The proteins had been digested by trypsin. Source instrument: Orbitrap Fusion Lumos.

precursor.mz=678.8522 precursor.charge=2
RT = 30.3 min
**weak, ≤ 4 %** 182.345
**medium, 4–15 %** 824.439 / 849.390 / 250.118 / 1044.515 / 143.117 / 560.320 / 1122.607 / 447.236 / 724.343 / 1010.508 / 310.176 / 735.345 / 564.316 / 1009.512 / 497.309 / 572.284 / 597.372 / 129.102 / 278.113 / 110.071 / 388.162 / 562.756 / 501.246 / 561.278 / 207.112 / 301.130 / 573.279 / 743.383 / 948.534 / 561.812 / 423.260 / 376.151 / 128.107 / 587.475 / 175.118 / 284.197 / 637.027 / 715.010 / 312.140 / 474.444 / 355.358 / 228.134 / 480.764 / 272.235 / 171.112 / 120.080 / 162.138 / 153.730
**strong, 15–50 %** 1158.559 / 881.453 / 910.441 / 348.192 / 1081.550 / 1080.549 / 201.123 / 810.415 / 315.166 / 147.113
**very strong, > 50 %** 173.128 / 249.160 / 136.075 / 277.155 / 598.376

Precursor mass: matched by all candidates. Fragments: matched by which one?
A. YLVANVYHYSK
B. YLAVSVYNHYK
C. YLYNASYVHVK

B

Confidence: 0.99
Fragment annotation:
110.071  imm. H
129.102  y1-18
136.075  imm. Y
147.113  y1
249.160  a2
277.155  b2
284.197  internal LAV
310.176  y2
348.192  b3
447.236  y3
561.278  y4
724.343  y5
910.441  y7
1009.512  y8
1010.508  y8 13C
1080.549  y9
1081.550  y9 13C